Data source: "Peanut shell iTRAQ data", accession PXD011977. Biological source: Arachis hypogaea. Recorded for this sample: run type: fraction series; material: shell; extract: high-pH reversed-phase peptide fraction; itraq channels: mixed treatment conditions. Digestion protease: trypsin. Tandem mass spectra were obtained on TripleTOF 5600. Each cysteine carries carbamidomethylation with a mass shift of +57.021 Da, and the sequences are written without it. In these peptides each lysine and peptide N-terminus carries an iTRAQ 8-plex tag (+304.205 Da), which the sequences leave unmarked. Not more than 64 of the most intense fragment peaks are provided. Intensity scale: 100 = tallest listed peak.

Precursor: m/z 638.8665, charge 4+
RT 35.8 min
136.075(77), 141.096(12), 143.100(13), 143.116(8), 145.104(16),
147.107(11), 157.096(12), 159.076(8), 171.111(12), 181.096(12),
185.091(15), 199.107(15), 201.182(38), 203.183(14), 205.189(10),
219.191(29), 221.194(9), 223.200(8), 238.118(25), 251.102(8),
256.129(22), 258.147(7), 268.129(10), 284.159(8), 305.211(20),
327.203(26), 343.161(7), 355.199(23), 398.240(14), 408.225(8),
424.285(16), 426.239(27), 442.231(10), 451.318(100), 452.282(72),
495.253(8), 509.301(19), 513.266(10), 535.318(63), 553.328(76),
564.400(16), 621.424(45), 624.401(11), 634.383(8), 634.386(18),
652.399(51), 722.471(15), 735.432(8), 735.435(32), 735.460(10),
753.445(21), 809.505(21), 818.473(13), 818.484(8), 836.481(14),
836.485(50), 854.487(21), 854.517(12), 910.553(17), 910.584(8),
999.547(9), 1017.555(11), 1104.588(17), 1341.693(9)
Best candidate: FTVTTYSPTGVAITSTGIK, probability 99%
PTMs: only the fixed ones | Calculated mass: 2551.4359 Da | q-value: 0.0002 | Measured neutral mass: 2551.437 Da | Order not fixed by the main ion series: P8-I13
Annotated peaks: 136.08 = imm. Y; 157.10 = int GV; 159.08 = int TG; 171.11 = int VA; 181.10 = int PT-H2O; 185.09 = int SP; 199.11 = int PT; 238.12 = int PTG-H2O; 251.10 = int YS; 256.13 = int PTG; 258.15 = int TGV; 305.21 = cleaved tag; 343.16 = int SPTG; 355.20 = int PTGV; 424.29 = a1; 451.32 = y1; 452.28 = b1; 535.32 = b2-H2O; 553.33 = b2; 564.40 = y2; 621.42 = y3; 624.40 = a3; 634.39 = b3-H2O; 652.40 = b3; 722.47 = y4; 735.44 = b4-H2O; 753.45 = b4; 809.51 = y5; 836.48 = b5-H2O; 854.49 = b5; 910.55 = y6; 999.55 = b6-H2O; 1017.56 = b6; 1104.59 = b7; 1341.69 = b10-H2O